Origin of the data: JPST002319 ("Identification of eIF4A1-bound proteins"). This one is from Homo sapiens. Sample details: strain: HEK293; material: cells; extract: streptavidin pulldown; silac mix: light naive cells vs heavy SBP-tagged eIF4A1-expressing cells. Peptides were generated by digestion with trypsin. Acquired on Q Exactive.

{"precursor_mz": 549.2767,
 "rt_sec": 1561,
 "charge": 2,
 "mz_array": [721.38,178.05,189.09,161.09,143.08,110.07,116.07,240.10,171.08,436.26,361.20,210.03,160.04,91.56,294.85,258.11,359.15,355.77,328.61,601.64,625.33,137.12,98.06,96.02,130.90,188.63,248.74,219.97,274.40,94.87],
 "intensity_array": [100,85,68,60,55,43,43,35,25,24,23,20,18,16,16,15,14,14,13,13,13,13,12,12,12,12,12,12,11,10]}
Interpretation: STSTPTSPGPR[+10.0083]
Assignment confidence: leaning
Precursor neutral mass: 1096.539 Da
Peak labels: 161.09 is a2+, 171.08 is b2-H2O+, 189.09 is b2+, 258.11 is b3-H2O+, 359.15 is b4-H2O+, 361.20 is y7++, 436.26 is y4+, 721.38 is y7+